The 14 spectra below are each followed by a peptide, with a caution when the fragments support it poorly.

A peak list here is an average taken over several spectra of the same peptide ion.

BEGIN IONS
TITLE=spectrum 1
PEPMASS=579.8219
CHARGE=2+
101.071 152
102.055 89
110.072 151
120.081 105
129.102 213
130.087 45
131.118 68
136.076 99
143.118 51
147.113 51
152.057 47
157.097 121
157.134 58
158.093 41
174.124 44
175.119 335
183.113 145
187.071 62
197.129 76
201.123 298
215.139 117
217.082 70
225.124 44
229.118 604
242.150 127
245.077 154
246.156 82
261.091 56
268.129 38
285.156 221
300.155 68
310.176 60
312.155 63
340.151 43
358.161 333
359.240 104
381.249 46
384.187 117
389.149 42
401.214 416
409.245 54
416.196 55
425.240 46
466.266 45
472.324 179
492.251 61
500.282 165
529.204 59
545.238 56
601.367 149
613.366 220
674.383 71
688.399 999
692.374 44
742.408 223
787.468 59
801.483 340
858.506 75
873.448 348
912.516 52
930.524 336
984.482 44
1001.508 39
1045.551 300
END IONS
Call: LDEISELLAR
Match confidence: 99%
Labelled peaks:
immonium E: 102.055
y1-NH3: 158.093
y1: 175.119
a2: 201.123
internal SE: 217.082
b2: 229.118
internal DE: 245.077
y2: 246.156
b3-H2O: 340.151
b3: 358.161
y3: 359.240
y4: 472.324
y5: 601.367
y6: 688.399
y7: 801.483
y8-H2O: 912.516
y8: 930.524
y9: 1045.551

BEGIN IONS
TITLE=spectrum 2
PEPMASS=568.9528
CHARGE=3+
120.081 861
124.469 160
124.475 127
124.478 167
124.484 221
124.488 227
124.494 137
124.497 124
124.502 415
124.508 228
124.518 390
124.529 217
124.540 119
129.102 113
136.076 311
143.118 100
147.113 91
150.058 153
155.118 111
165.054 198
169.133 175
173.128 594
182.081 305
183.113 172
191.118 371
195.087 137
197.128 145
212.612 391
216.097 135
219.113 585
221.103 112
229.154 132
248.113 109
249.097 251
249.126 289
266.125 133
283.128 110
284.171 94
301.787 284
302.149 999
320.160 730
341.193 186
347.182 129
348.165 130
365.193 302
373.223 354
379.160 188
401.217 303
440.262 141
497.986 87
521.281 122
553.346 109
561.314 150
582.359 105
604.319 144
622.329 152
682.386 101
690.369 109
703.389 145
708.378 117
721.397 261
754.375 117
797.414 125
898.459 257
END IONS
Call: LGHNVTVISESGIN(deam)TY
Match confidence: 90%
Labelled peaks:
immonium Y: 136.076
a2: 143.118
y1: 182.081
y2: 283.128
b5: 521.281
b6-H2O: 604.319
b6: 622.329
b7-H2O: 703.389
b7: 721.397

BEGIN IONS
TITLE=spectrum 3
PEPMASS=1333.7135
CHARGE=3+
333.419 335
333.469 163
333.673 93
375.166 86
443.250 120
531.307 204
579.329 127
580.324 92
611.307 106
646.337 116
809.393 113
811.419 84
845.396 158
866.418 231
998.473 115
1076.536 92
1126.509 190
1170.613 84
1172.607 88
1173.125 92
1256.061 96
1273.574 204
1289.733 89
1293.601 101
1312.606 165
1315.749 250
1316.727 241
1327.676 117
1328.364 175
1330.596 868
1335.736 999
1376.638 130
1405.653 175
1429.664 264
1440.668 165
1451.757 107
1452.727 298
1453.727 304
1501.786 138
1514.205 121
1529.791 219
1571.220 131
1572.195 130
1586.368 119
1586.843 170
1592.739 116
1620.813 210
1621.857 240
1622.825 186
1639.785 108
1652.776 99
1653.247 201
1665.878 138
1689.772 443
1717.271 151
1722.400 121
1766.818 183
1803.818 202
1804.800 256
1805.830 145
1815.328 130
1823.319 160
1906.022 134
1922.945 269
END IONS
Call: LISELNSALGVTC(cam)VVVSHDVPEVLSIADHAWILADKK
Match confidence: 60%
Labelled peaks:
b4: 443.250
b8-NH3: 811.419
y21²⁺: 1172.607
y21²⁺ 13C: 1173.125
prec-H2O³⁺: 1327.676
y26²⁺: 1451.757
y28²⁺: 1529.791
y29²⁺: 1586.368
y29²⁺ 13C: 1586.843
y30²⁺: 1621.857
y32²⁺: 1722.400
y17: 1906.022

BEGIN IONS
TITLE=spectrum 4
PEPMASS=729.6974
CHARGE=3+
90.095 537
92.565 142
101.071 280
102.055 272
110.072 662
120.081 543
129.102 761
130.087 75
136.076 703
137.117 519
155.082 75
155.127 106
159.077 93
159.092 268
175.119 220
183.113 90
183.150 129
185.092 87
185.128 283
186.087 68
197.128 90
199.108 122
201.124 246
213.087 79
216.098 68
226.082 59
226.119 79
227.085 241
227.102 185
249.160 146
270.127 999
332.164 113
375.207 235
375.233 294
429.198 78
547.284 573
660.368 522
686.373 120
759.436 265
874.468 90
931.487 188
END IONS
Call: KVEVETPEENTGDVIGDLSR
Match confidence: 90%
Labelled peaks:
immonium E: 102.055
y1: 175.119
y3: 375.233
y5: 547.284
y6: 660.368
b6: 686.373
y7: 759.436
y8: 874.468
y9: 931.487

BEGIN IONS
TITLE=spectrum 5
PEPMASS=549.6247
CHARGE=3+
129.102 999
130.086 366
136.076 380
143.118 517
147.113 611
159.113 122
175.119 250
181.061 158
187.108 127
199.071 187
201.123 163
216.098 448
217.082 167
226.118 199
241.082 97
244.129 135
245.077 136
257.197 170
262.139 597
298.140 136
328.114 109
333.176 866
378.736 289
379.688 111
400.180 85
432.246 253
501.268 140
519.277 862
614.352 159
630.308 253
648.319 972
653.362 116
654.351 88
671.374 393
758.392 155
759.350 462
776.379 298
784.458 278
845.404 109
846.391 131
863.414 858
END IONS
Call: KKN(deam)ELGLSQESVADK
Match confidence: 99%
Labelled peaks:
b2²⁺: 129.102
y1-NH3: 130.086
y1: 147.113
internal SV-CO: 159.113
internal SV: 187.108
internal ES-H2O: 199.071
internal LS: 201.123
internal SQ: 216.098
internal ES: 217.082
y2-H2O: 244.129
internal N(deam)E: 245.077
b2: 257.197
y2: 262.139
y3: 333.176
y7-H2O²⁺: 379.688
y4: 432.246
b4: 501.268
y5: 519.277
b5: 614.352
y6-H2O: 630.308
y6: 648.319
b6-H2O: 653.362
b6-NH3: 654.351
b6: 671.374
y7-NH3: 759.350
y7: 776.379
b7: 784.458
y8-H2O: 845.404
y8-NH3: 846.391
y8: 863.414

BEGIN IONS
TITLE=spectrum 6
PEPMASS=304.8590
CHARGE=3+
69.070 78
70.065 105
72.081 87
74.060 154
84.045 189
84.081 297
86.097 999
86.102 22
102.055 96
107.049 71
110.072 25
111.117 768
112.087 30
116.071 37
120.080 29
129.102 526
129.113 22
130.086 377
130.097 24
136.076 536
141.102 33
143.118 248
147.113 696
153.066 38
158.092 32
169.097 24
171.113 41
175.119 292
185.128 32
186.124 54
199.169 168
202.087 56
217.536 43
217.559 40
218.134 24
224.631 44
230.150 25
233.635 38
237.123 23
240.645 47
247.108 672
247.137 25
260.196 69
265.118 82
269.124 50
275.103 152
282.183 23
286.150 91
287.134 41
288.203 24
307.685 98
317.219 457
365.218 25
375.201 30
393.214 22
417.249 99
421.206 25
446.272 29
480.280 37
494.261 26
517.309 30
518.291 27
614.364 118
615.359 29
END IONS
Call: LGKPASAIR
Match confidence: 99%
Labelled peaks:
immonium P: 70.065
immonium K-NH3: 84.081
immonium L/I: 86.097
immonium R-NH3: 112.087
immonium R: 129.113
b3-H2O²⁺: 141.102
a2: 143.118
y1-NH3: 158.092
b2: 171.113
y1: 175.119
b3-NH3: 282.183
y2: 288.203
y6²⁺: 307.685
y4: 446.272
y5: 517.309
y6: 614.364
y6 13C: 615.359

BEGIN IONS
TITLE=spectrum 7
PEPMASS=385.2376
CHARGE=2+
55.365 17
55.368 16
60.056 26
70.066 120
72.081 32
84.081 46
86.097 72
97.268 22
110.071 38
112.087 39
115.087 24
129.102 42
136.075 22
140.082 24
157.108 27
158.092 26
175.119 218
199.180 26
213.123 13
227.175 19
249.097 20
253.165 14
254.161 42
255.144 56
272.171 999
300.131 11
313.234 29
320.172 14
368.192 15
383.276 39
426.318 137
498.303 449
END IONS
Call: KKSGPPR
Match confidence: 85%
Labelled peaks:
immonium P: 70.066
immonium K-NH3: 84.081
immonium R-NH3: 112.087
y1-H2O: 157.108
y1-NH3: 158.092
y1: 175.119
y2-H2O: 254.161
y2-NH3: 255.144
y2: 272.171
b5: 498.303

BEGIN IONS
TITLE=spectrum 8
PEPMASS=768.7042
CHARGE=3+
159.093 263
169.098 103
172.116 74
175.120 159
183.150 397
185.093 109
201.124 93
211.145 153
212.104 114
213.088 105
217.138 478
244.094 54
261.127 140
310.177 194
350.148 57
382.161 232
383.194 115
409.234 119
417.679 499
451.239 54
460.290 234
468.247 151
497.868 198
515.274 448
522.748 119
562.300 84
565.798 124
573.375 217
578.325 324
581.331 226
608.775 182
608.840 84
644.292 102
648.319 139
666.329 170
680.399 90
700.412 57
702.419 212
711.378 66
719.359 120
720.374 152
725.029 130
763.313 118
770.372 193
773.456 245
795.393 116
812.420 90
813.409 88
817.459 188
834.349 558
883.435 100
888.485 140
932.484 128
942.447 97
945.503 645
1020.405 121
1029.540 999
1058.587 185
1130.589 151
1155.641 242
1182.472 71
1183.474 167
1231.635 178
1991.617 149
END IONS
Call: KMIKN(deam)T(ph)FETTPDHVLSAYK
Match confidence: 90%
Lower-ranked matches: KMIKN(deam)TFET(ph)TPDHVLSAYK (5%)
The fragments leave the site open.
Labelled peaks (top candidate):
y2: 310.177
internal PDH: 350.148
y7²⁺: 409.234
y4: 468.247
y9²⁺: 515.274
internal PDHVL: 562.300
y10²⁺: 565.798
y5: 581.331
y6: 680.399
b14-H3PO4²⁺: 813.409
y7: 817.459
y8: 932.484
y9: 1029.540
y10: 1130.589
y11: 1231.635

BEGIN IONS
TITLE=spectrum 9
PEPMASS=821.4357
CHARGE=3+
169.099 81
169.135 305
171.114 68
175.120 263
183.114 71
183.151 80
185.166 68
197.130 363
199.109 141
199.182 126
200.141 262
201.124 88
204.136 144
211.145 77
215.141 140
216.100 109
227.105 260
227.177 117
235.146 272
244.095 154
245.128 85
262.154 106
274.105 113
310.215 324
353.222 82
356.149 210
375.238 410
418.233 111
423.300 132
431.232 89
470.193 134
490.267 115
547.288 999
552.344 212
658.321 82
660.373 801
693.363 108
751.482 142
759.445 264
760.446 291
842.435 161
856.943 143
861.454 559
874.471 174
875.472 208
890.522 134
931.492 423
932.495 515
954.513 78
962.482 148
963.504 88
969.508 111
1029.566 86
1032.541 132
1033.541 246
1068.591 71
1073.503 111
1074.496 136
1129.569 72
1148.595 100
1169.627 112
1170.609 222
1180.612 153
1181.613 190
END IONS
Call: LGISDEQVKQAIFATPAFQVDGK
Match confidence: 90%
Labelled peaks:
b2: 171.114
y2: 204.136
b4-H2O: 353.222
y4: 418.233
y8²⁺: 431.232
y6: 693.363
b8: 842.435
y8: 861.454
y10: 1033.541
b11: 1169.627
y11: 1180.612
y11 13C: 1181.613

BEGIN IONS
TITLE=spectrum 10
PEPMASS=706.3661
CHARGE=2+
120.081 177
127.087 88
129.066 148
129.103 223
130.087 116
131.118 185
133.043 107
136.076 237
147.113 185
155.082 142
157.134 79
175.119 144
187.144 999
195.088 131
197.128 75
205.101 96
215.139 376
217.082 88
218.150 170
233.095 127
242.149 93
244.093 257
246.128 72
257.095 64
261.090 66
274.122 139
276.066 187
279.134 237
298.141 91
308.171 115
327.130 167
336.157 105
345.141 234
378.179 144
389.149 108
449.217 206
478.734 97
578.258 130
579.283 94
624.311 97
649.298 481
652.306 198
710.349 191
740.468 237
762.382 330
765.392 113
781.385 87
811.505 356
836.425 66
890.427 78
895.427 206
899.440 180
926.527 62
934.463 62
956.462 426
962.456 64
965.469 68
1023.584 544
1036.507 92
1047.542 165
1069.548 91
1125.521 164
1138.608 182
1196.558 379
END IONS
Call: LC(cam)DPDAPIILER
Match confidence: 99%
Labelled peaks:
immonium C(cam): 133.043
y1: 175.119
a2: 246.128
b2: 274.122
b3: 389.149
y6: 740.468
y7: 811.505
y8: 926.527
y9: 1023.584
y10: 1138.608

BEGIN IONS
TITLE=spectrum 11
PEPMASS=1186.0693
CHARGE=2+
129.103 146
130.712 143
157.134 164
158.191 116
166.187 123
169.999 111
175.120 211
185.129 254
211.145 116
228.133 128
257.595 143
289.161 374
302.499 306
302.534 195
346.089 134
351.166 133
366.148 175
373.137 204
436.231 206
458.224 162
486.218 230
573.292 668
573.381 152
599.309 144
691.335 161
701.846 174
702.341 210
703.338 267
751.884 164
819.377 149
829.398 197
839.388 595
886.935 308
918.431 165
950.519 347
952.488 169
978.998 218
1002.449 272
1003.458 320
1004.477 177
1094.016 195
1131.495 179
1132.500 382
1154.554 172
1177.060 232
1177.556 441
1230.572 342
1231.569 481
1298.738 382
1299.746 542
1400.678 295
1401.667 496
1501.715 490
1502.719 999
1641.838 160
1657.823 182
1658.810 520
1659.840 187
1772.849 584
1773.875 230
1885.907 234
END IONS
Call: LADDALN(deam)GVTGLVEYHEHFNR
Match confidence: 99%
Labelled peaks:
a2: 157.134
y1: 175.120
b2: 185.129
y2: 289.161
internal ADDA: 373.137
y3: 436.231
a5: 458.224
b5: 486.218
y4: 573.292
b6: 599.309
y5: 702.341
y14²⁺: 829.398
y6: 839.388
y15²⁺: 886.935
y17²⁺: 978.998
y7: 1002.449
y7 13C: 1003.458
y7 13C2: 1004.477
y19²⁺: 1094.016
y8: 1131.495
prec-H2O²⁺: 1177.060
prec-NH3²⁺: 1177.556
y9: 1230.572
y9 13C: 1231.569
y11: 1400.678
y11 13C: 1401.667
y12: 1501.715
y14: 1657.823
y15: 1772.849
y15 13C: 1773.875
y16: 1885.907

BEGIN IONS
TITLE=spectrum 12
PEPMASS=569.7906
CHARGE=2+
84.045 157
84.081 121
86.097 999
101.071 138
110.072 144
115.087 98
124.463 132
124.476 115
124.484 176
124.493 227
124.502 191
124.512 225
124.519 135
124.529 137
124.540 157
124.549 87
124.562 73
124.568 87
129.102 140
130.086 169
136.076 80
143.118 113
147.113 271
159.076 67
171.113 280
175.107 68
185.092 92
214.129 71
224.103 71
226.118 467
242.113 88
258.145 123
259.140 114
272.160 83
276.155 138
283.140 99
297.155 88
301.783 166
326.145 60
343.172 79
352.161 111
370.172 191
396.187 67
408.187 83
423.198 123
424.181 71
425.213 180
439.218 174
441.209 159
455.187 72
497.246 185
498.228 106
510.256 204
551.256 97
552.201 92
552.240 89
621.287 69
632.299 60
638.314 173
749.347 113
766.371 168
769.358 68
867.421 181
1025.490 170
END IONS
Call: LGTTQQAYEK
Match confidence: 99%
Labelled peaks:
immonium E-H2O: 84.045
immonium K-NH3: 84.081
immonium L/I: 86.097
immonium Q: 101.071
y1-H2O: 129.102
y1-NH3: 130.086
immonium Y: 136.076
a2: 143.118
y1: 147.113
b2: 171.113
y2-H2O: 258.145
b3: 272.160
y2: 276.155
y7-H2O²⁺: 425.213
y3: 439.218
y4: 510.256
y5-NH3: 621.287
y5: 638.314
y6-NH3: 749.347
y6: 766.371
y7: 867.421
y9: 1025.490

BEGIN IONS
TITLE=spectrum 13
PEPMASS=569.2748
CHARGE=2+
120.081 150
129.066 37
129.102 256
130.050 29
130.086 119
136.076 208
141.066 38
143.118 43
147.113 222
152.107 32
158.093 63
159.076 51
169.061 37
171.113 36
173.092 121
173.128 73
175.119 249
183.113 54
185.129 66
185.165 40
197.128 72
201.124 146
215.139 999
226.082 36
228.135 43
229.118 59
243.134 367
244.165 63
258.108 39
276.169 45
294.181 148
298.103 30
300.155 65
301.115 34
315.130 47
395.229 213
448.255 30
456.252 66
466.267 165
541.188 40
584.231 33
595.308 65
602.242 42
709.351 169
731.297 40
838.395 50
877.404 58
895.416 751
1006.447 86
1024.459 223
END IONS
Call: LEGENEATFK
Match confidence: 99%
Labelled peaks:
immonium F: 120.081
y1-H2O: 129.102
y1-NH3: 130.086
y1: 147.113
internal AT: 173.092
a2: 215.139
b2: 243.134
y2-H2O: 276.169
y2: 294.181
b3: 300.155
internal GEN: 301.115
internal NEA: 315.130
y3: 395.229
y4-H2O: 448.255
y4: 466.267
y5: 595.308
y6: 709.351
y7: 838.395
y8-H2O: 877.404
y8: 895.416
y9-H2O: 1006.447
y9: 1024.459

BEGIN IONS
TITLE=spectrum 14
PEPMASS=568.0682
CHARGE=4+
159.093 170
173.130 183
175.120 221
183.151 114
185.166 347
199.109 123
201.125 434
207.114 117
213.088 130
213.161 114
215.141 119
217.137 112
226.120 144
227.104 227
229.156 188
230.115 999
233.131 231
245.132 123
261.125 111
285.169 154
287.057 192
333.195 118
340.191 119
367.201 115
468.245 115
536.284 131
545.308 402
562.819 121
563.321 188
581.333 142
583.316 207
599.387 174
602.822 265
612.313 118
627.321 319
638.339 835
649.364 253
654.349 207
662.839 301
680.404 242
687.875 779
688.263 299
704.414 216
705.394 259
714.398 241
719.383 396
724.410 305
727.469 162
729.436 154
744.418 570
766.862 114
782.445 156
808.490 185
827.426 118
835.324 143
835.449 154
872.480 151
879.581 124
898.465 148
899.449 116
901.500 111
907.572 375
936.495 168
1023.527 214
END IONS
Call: KPELDAKLVADSITSQLERR
Match confidence: 99%
Labelled peaks:
y1: 175.120
internal PEL: 340.191
y9²⁺: 545.308
b5: 583.316
y10²⁺: 602.822
y11²⁺: 638.339
b6: 654.349
y12²⁺: 687.875
y19³⁺: 714.398
y13²⁺: 744.418
b7: 782.445
y16²⁺: 901.500

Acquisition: This sample is of Escherichia coli origin. Fragmentation mode: HCD.